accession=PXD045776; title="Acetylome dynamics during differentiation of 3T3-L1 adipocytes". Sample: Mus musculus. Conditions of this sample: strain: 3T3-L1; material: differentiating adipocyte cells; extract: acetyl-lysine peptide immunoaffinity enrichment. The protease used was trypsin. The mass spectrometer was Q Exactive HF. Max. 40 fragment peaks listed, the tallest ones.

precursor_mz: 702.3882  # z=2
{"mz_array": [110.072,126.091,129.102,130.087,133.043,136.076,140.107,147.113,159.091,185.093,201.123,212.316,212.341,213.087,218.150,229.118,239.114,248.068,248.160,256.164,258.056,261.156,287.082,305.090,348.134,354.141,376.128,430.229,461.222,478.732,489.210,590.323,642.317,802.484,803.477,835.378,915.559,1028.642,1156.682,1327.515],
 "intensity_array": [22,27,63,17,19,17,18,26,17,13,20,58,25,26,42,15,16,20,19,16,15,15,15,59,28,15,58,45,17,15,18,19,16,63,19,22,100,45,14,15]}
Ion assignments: 590.323: y5+, 802.484: y7+, 915.559: y8+, 1028.642: y9+, 248.068: b2+, 305.090: b3+, 376.128: b4+, 489.210: b5+, 287.082: b3-H2O+, 133.043: a1+, 348.134: a4+, 126.091: K(ac)-NH3 immonium
Best hit: C(cam)SGAIIVLTK(ac)SGR
Match probability: 99%
Modified residues: carbamidomethylation on C1 and acetylation on K10; Chemical formula: C59H106N18O19S; Monoisotopic mass: 1402.7602 Da; Share of listed intensity explained: 42%; Precursor neutral mass: 1402.762 Da